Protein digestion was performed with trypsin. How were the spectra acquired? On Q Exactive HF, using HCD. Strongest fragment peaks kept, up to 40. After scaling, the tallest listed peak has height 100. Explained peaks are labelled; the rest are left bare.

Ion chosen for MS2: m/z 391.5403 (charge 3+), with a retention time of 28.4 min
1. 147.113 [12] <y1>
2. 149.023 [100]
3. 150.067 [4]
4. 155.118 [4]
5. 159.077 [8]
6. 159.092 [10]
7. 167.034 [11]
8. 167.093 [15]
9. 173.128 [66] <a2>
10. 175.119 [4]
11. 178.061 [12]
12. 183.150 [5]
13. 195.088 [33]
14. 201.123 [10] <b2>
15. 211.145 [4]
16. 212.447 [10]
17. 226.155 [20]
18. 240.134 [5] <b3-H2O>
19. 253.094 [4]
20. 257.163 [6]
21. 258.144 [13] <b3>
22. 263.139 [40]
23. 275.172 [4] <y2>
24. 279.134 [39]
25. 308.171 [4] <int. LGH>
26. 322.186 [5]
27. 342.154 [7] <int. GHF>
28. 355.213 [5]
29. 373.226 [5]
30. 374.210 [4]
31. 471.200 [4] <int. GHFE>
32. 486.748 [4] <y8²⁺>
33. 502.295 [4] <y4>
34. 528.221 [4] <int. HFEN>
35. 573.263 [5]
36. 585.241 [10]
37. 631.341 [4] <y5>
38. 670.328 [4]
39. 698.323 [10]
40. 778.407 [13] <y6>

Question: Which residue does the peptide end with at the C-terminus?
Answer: Lysine [K].

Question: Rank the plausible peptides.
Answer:
* SLGHFENLQK [99%]

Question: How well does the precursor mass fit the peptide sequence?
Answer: m/z (calc) = 391.5401; error = +0.4 ppm.

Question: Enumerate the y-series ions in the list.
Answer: y1, y2, y4, y5, y6 and y8.

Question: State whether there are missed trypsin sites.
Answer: Missed sites: 0.